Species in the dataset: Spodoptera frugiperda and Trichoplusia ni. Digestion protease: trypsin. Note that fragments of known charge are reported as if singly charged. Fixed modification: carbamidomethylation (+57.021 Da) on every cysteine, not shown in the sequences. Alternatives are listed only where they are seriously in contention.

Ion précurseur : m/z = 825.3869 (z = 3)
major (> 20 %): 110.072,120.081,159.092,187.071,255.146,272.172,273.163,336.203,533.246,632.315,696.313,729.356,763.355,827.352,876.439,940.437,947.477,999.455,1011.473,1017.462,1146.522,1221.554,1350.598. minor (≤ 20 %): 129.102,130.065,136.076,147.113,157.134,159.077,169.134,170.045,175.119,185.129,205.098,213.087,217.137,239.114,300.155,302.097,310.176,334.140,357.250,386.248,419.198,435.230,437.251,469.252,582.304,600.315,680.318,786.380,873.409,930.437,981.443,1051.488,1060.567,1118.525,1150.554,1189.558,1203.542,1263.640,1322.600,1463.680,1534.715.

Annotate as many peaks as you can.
{"175.119": "y1", "272.172": "y2", "533.246": "y4", "696.313": "y5", "827.352": "y6", "940.437": "y7", "1011.473": "y8", "336.203": "b3", "437.251": "b4", "600.315": "b5", "729.356": "b6", "786.380": "b7", "873.409": "b8", "930.437": "b9", "1017.462": "b10", "1221.554": "b12", "1350.598": "b13", "1463.680": "b14", "1534.715": "b15", "255.146": "y2-NH3", "469.252": "y4-CH4SO", "632.315": "y5-CH4SO", "763.355": "y6-CH4SO", "876.439": "y7-CH4SO", "947.477": "y8-CH4SO", "1060.567": "y9-CH4SO", "582.304": "b5-H2O", "999.455": "b10-H2O", "1146.522": "b11-H2O", "1203.542": "b12-H2O", "1322.600": "a13", "157.134": "int LA-CO", "159.077": "int EG-CO", "185.129": "int LA", "187.071": "int EG", "205.098": "int FG", "239.114": "int HT", "300.155": "int GEL", "334.140": "int FGE", "110.072": "imm. H", "120.081": "imm. F", "136.076": "imm. Y"}

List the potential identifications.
{"VVHTYEGSGSFGELALMYNM[Oxidation]PR": "high"}

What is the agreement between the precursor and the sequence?
We calculate m/z 825.3875, so the error is -0.7 ppm.

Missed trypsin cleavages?
No, none.

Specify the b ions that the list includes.
b3, b4, b5, b6, b7, b8, b9, b10, b12, b13, b14 and b15.